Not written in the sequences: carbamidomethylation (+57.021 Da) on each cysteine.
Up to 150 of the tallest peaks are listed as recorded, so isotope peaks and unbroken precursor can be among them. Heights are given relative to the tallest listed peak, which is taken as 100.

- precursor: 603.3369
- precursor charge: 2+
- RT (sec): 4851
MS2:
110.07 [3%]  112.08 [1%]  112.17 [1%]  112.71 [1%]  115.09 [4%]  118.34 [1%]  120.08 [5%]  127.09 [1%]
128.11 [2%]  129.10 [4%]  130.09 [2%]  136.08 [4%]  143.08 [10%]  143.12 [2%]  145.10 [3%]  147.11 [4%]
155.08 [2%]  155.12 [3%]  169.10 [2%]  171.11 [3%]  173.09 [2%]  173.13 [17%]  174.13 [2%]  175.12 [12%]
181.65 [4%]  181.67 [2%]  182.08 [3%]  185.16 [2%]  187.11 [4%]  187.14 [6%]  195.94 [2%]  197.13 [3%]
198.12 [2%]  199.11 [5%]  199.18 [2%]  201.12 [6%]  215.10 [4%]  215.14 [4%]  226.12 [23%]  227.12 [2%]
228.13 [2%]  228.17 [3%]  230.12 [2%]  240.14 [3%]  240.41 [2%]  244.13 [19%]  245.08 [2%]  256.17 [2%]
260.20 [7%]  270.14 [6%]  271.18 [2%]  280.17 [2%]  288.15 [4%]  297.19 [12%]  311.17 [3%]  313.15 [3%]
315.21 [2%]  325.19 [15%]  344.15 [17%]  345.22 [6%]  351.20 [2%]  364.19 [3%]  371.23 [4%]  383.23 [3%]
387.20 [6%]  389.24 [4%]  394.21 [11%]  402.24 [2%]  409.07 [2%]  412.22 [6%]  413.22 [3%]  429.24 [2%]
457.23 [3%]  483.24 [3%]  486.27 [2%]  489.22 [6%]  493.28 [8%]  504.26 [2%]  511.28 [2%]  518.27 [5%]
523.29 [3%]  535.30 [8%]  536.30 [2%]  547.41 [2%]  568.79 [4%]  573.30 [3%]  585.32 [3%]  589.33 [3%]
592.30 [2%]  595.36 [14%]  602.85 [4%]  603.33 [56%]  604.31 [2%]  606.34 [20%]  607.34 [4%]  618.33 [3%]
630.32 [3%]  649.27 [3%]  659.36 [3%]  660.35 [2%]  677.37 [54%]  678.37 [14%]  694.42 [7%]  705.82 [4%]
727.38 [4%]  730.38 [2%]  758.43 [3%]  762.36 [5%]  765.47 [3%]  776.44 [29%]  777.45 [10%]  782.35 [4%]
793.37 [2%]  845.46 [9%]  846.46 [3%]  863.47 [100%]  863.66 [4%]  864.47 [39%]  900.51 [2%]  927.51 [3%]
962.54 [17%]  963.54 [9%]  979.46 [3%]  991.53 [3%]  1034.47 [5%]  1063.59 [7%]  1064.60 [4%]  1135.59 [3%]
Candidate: AATVSVAAW(+3.99)GIR
Confidence: high
PTMs: oxidation to kynurenine on W9
Monoisotopic mass: 1204.6564 Da
Precursor mass error: +2.3 ppm
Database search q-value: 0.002
Source protein: Uncharacterized protein Rv0968 (Rv0968, P9WKL9)
Protein positions: 38-49
Species: Mycobacterium tuberculosis
Observed mass: 1204.659 Da
Stretches of unproven order: G10-I11
Peak identities: 115.09: a2, 143.08: b2, 143.12: internal-VA-CO, 145.10: internal-AT-CO, 155.08: internal-AT-H2O, 169.10: internal-VS-H2O, 171.11: internal-VA, 173.09: internal-AT, 173.13: internal-TV-CO, 174.13: internal-TV-CO iso1, 175.12: y1, 187.11: internal-VS, 201.12: internal-TV, 226.12: b3-H2O, 227.12: b3-H2O iso1, 244.13: b3, 270.14: internal-TVS-H2O, 271.18: y2-NH3, 288.15: internal-TVS, 325.19: b4-H2O, 345.22: y3, 412.22: b5-H2O, 413.22: b5-H2O iso1, 511.28: b6-H2O, 518.27: y4-NH3, 523.29: y10-H2O++, 535.30: y4, 536.30: y4 iso1, 603.33: prec++, 606.34: y5, 607.34: y5 iso1, 660.35: y6-NH3, 677.37: y6, 678.37: y6 iso1, 776.44: y7, 777.45: y7 iso1, 845.46: y8-H2O, 863.47: y8, 864.47: y8 iso1, 962.54: y9, 963.54: y9 iso1, 1063.59: y10, 1064.60: y10 iso1

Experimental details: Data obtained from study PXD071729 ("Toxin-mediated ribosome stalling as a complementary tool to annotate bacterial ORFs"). Biological source: Mycobacterium tuberculosis H37Rv. Peptides were produced with trypsin as the protease. The peptides were measured on Orbitrap Eclipse.